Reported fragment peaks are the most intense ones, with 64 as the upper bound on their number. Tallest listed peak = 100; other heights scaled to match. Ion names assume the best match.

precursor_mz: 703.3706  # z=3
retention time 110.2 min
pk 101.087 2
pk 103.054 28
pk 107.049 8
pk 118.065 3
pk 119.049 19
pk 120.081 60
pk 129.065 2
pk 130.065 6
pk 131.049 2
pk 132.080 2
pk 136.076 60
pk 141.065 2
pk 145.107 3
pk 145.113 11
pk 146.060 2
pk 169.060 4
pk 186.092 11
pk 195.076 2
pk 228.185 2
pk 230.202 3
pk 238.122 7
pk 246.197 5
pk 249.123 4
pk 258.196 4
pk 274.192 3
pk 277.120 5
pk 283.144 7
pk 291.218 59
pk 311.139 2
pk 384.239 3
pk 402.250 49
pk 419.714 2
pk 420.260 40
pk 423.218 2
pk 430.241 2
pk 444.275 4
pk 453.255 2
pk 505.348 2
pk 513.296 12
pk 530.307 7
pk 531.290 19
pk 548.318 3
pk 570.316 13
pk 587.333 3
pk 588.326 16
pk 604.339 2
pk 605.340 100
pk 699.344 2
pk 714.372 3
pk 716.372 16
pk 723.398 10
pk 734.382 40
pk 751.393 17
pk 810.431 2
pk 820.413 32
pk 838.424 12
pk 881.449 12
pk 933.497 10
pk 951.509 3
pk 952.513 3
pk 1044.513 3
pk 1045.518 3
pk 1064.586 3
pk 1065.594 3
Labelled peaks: 291.22 y_1 | 420.26 y_2 | 548.32 y_3 | 605.34 y_4 | 734.38 y_5 | 881.45 y_6 | 1044.51 y_7 | 258.20 b_1 | 444.28 b_2 | 588.33 b_4 | 751.39 b_5 | 838.42 b_6 | 951.51 b_7 | 1064.59 b_8 | 274.19 y_1-NH3 | 402.25 y_2-H2O | 530.31 y_3-H2O | 531.29 y_3-NH3 | 587.33 y_4-H2O | 716.37 y_5-H2O | 513.30 b_3-H2O | 570.32 b_4-H2O | 820.41 b_6-H2O | 933.50 b_7-H2O | 230.20 a_1 | 723.40 a_5 | 810.43 a_6 | 249.12 int(FE-CO) | 277.12 int(FE) | 283.14 int(YF-CO) | 311.14 int(YF) | 120.08 imm(F) | 136.08 imm(Y) | 952.51 b_7 13C | 1045.52 y_7 13C | 1065.59 b_8 13C
Best candidate: (itraq4)-LWSGYSLLYFEGQEK(itraq4)
P(correct): 99%
Lower-ranked matches: none close
Modified residues: an iTRAQ 4-plex tag on the N-terminus and an iTRAQ 4-plex tag on K15
Formula: C95[13C]6H146N20[15N]2O27
Theoretical neutral mass: 2107.0870 Da
Precursor error: +1.4 ppm
Share of listed intensity explained: 82%
Source protein: Collagen alpha-2(IV) chain (COL4A2, P08572)
Neutral mass: 2107.090 Da

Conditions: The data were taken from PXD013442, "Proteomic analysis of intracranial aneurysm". The sample is from Homo sapiens. Experimental condition: material: brain vessel tissue; groups in itraq mix: control and three intracranial aneurysm subgroups (pooled). Peptides were generated by digestion with trypsin. Setup: LTQ Orbitrap, HCD.